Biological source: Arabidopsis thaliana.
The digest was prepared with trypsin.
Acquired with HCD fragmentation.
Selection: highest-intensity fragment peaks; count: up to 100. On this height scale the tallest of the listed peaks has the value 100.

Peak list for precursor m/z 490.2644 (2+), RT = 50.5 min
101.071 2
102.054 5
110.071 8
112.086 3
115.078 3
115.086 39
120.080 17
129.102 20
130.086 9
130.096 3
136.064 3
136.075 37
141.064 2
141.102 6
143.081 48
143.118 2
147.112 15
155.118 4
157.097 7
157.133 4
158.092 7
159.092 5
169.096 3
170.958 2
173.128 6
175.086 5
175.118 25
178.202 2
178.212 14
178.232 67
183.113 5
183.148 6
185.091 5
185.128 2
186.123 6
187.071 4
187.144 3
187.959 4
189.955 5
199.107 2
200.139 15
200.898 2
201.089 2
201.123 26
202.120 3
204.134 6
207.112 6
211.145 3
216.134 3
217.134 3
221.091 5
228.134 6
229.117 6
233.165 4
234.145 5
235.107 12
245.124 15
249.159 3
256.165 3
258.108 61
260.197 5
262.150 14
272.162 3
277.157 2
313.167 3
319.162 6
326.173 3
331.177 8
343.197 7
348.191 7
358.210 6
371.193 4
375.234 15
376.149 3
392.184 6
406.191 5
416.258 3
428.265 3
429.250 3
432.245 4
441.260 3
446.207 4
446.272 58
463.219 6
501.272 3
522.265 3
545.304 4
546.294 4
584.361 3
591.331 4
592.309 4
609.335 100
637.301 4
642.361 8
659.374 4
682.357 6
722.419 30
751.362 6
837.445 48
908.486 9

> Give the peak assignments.
ion	m/z
imm(R-NH3)	112.086
a2	115.086
imm(Y)	136.075
b2	143.081
int. AL-CO	157.133
y1-NH3	158.092
int. LS-CO	173.128
y1	175.118
int. LS-H2O	183.113
int. AL	185.128
int. AD	187.071
int. LS	201.123
int. YA-CO	207.112
int. DL	229.117
int. YA	235.107
y2-NH3	245.124
int. LY-CO	249.159
b3	258.108
y2	262.150
int. ALS	272.162
int. LY	277.157
a4	343.197
int. LYA	348.191
y3-NH3	358.210
b4	371.193
y3	375.234
int. DLY	392.184
y4-H2O	428.265
y4-NH3	429.250
y4	446.272
int. ADLY	463.219
y5-H2O	591.331
y5-NH3	592.309
y5	609.335
y6	722.419
y7	837.445
y8	908.486

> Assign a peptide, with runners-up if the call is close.
* AADLYALSR: 99%

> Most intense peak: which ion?
The identity of the m/z 609.335 peak is y5: the last 5 residues (YALSR), charge 1+.

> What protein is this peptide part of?
Pescadillo homolog (PES, Q9LYK7), residues 257 to 265; number of other genes with the same peptide: 2.

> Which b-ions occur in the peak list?
b2, b3 and b4.